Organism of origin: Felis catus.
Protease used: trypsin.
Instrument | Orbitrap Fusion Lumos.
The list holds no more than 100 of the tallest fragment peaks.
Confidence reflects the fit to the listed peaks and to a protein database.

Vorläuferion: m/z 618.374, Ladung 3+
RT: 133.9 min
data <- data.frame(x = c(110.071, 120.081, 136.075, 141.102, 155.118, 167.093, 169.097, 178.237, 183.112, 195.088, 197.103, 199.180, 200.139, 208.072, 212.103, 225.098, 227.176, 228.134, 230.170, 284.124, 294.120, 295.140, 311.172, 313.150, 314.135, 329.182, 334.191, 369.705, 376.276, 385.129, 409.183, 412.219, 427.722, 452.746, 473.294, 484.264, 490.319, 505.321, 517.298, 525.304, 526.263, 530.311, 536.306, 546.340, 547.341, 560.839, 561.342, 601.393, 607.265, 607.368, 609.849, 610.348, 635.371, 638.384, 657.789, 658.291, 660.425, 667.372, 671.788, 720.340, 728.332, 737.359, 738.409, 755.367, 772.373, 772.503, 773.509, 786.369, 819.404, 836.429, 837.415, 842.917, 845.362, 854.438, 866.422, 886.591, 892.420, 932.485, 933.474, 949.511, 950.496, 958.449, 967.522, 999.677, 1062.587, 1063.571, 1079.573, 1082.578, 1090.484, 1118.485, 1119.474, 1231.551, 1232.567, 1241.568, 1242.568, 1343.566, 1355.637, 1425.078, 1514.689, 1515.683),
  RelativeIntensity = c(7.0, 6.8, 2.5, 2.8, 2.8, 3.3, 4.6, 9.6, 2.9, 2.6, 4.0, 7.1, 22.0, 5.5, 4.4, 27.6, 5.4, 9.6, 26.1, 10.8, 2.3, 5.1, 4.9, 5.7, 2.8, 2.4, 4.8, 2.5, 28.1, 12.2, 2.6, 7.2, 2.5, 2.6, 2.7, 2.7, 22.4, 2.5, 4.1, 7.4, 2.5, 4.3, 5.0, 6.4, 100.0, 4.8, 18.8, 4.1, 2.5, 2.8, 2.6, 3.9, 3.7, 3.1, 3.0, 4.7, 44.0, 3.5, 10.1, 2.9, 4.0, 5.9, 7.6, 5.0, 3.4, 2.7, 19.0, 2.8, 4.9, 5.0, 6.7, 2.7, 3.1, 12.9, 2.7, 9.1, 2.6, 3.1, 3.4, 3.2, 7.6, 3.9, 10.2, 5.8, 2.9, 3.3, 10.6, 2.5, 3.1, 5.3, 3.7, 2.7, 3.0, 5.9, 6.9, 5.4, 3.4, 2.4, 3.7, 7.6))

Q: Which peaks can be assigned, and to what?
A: {"376.28": "y1", "490.32": "y2", "547.34": "y3", "660.43": "y4", "773.51": "y5", "886.59": "y6", "999.68": "y7", "228.13": "b2", "329.18": "b3", "755.37": "b7", "854.44": "b8", "967.52": "b9", "473.29": "y2-17", "530.31": "y3-17", "311.17": "b3-18", "737.36": "b7-18", "836.43": "b8-18", "837.42": "b8-17", "949.51": "b9-18", "950.50": "b9-17", "1062.59": "b10-18", "1063.57": "b10-17", "200.14": "a2", "199.18": "int. II-28", "212.10": "int. NP", "227.18": "int. II", "295.14": "int. TNP-18", "313.15": "int. TNP", "412.22": "int. PNTV", "525.30": "int. PNTVI", "638.38": "int. PNTVII", "230.17": "intact tag"}

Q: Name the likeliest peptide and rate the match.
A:
  NLTNPNTVIILIGNK(+229.16) 99%

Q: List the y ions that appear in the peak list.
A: y1, y2, y3, y4, y5, y6 and y7.